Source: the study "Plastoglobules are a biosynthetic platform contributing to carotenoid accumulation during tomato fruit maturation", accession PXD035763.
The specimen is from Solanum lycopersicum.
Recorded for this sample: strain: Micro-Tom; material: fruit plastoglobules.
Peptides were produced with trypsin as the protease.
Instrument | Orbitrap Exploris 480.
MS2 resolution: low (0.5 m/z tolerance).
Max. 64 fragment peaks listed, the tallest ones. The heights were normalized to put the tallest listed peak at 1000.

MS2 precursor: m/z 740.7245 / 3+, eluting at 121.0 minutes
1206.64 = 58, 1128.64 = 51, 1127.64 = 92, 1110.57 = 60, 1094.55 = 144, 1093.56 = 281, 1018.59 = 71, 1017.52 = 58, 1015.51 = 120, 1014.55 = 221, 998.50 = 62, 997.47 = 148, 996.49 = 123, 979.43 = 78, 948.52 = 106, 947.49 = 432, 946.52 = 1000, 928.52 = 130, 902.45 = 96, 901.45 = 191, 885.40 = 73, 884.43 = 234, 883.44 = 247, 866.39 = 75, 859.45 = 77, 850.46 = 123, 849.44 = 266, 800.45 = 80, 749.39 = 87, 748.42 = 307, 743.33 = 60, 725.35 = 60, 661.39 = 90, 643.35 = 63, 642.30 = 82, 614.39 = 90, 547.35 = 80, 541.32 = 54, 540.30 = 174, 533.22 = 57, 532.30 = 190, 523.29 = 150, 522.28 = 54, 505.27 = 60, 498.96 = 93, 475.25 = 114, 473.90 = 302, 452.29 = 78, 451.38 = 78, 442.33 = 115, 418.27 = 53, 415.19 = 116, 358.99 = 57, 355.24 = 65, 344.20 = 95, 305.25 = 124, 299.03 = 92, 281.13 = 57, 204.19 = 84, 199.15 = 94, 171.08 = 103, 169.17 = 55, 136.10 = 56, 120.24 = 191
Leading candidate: TGPVNAPYTLLFPTSEGGLTGK
Posterior probability: 99%
Close rivals: none
Modified residues: none | Molecular formula: C101H158N24O32 | Monoisotopic mass: 2219.1474 Da | Mass error: +1.9 ppm | Share of listed intensity explained: 74% | Backbone bonds with an ion: 15 of 21 | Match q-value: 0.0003 | Protein match: Linoleate 9S-lipoxygenase A (LOX1.1, P38415) | Order not fixed by the main ion series: T1-V4, N5-A6, P7-Y8, G21-K22
Fragment assignments:
1206.64 = 58 (y12), 1128.64 = 51 (b11 13C), 1127.64 = 92 (b11), 1110.57 = 60 (b11-NH3), 1094.55 = 144 (y11 13C), 1093.56 = 281 (y11), 1018.59 = 71 (unknown), 1017.52 = 58 (unknown), 1015.51 = 120 (b10 13C), 1014.55 = 221 (b10), 998.50 = 62 (b10-NH3 13C), 997.47 = 148 (b10-NH3), 996.49 = 123 (b10-H2O), 979.43 = 78 (unknown), 948.52 = 106 (unknown), 947.49 = 432 (y10 13C), 946.52 = 1000 (y10), 928.52 = 130 (y10-H2O), 902.45 = 96 (b9 13C), 901.45 = 191 (b9), 885.40 = 73 (unknown), 884.43 = 234 (unknown), 883.44 = 247 (b9-H2O), 866.39 = 75 (unknown), 859.45 = 77 (unknown), 850.46 = 123 (y9 13C), 849.44 = 266 (y9), 800.45 = 80 (b8), 749.39 = 87 (y8 13C), 748.42 = 307 (y8), 743.33 = 60 (unknown), 725.35 = 60 (unknown), 661.39 = 90 (y7), 643.35 = 63 (unknown), 642.30 = 82 (unknown), 614.39 = 90 (unknown), 547.35 = 80 (y11++), 541.32 = 54 (b6 13C), 540.30 = 174 (b6), 533.22 = 57 (y6 13C), 532.30 = 190 (y6), 523.29 = 150 (b6-NH3), 522.28 = 54 (b6-H2O), 505.27 = 60 (unknown), 498.96 = 93 (unknown), 475.25 = 114 (y5), 473.90 = 302 (y10++), 452.29 = 78 (unknown), 451.38 = 78 (unknown), 442.33 = 115 (unknown), 418.27 = 53 (y4), 415.19 = 116 (unknown), 358.99 = 57 (unknown), 355.24 = 65 (b4), 344.20 = 95 (unknown), 305.25 = 124 (y3), 299.03 = 92 (unknown), 281.13 = 57 (unknown), 204.19 = 84 (y2), 199.15 = 94 (unknown), 171.08 = 103 (unknown), 169.17 = 55 (unknown), 136.10 = 56 (imm Y), 120.24 = 191 (imm F)